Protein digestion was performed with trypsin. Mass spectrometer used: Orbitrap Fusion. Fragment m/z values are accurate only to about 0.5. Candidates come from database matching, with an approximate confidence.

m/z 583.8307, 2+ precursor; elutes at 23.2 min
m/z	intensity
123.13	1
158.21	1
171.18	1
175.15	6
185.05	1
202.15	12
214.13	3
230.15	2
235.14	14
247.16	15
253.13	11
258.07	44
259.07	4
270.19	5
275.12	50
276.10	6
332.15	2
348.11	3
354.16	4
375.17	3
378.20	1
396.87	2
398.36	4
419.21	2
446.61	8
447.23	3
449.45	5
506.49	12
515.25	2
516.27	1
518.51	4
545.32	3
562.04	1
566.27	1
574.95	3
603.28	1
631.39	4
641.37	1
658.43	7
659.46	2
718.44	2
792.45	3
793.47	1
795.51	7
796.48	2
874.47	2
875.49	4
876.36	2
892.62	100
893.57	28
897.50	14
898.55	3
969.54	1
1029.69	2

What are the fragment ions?
y1+ +R (175.15), y3+ +LS (375.17), y5+ +VA (545.32), y6+ +L (658.43), y7+ +H (795.51), y7++ (398.36), y8+ +P (892.62), y8++ (446.61), y9++ +H (515.25), b2+ +HH (275.12), b7+ (792.45), y8-NH3+ (875.49), y9-H2O++ (506.49), b3-H2O+ (354.16), a2+ (247.16), prec-H2O++ (574.95), y6+ 13C (659.46), b7+ 13C (793.47), y7+ 13C (796.48), y8-NH3+ 13C (876.36), y8+ 13C (893.57)

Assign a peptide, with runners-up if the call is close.
HHPHLVALSR, high, 99%

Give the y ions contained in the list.
y1, y3, y5, y6, y7, y8 and y9.

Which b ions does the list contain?
b2 and b7.

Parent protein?
Peptidase M20 domain-containing protein 2 (MSMEG_1679, A0QT17), residues 15 to 24.